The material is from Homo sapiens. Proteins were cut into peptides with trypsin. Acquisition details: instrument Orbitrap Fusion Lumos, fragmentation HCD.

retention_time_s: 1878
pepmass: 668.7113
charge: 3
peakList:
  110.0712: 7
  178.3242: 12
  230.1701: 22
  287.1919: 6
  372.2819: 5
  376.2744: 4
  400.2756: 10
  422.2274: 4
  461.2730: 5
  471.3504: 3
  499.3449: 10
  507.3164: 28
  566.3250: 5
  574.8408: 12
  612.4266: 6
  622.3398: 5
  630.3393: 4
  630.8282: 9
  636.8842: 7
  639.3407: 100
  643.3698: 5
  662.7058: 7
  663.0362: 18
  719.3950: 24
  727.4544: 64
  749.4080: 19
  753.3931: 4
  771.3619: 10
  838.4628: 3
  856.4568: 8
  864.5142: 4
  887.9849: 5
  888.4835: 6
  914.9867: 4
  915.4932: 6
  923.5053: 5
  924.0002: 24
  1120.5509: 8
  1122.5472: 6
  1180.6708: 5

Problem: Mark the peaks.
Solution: 376.2744 = y1; 507.3164 = y2; 622.3398 = y3; 719.3950 = y4; 856.4568 = y5; 639.3407 = y9++; 753.3931 = y11++; 287.1919 = b1; 400.2756 = b2; 499.3449 = b3; 612.4266 = b4; 727.4544 = b5; 864.5142 = b6; 461.2730 = b7++; 574.8408 = b9++; 643.3698 = b10++; 749.4080 = b12++; 630.3393 = y9-H2O++; 630.8282 = y9-NH3++; 566.3250 = b9-NH3++; 372.2819 = a2; 471.3504 = a3; 662.7058 = prec-H2O+++; 663.0362 = prec-NH3+++; 422.2274 = int(HGAR); 110.0712 = Imm-H; 230.1701 = whole tag

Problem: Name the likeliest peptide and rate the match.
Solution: [TMT6plex]-GLVLDHGARHPDMK[TMT6plex], confident

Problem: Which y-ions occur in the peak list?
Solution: y1, y2, y3, y4, y5, y9 and y11.

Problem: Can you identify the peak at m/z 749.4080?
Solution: m/z 749.4080 is labelled b12++, which refers to the first 12 residues (GLVLDHGARHPD), charge 2+.

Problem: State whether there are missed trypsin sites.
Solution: Yes: after R9 (1 in all).